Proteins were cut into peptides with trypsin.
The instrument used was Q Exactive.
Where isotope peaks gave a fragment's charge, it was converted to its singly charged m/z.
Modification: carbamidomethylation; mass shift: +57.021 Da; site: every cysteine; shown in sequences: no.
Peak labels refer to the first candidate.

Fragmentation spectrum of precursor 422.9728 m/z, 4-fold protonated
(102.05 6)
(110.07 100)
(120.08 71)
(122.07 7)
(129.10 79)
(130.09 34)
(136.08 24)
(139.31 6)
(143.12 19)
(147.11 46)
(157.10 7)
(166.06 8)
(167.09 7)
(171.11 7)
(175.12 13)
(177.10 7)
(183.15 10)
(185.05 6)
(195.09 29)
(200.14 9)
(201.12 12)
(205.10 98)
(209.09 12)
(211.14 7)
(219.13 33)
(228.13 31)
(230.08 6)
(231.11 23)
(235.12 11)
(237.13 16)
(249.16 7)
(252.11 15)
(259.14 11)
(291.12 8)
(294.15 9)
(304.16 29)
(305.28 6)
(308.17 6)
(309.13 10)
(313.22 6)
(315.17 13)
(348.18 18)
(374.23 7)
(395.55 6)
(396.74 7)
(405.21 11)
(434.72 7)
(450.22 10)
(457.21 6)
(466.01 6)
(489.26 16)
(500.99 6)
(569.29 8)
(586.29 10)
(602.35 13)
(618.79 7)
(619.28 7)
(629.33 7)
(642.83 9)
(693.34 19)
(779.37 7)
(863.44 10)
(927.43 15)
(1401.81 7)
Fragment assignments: 147.11 (y1 +K) | 294.15 (y2 +M(ox)) | 457.21 (y3 +Y) | 693.34 (y5 +HV) | 450.22 (y11^3) | 171.11 (b2 +IG) | 228.13 (b3 +G) | 129.10 (y1-H2O) | 130.09 (y1-NH3) | 143.12 (a2) | 200.14 (a3) | 308.17 (LGH internal) | 309.13 (GHN internal) | 110.07 (imm. H) | 136.08 (imm. Y)
First choice: IGGLLGHNPHHVYM(ox)K
How sure: very strong
Elemental formula: C76H117N23O19S
Calculated mass: 1687.8617 Da
Error: +0.2 ppm
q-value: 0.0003
Observed mass: 1687.862 Da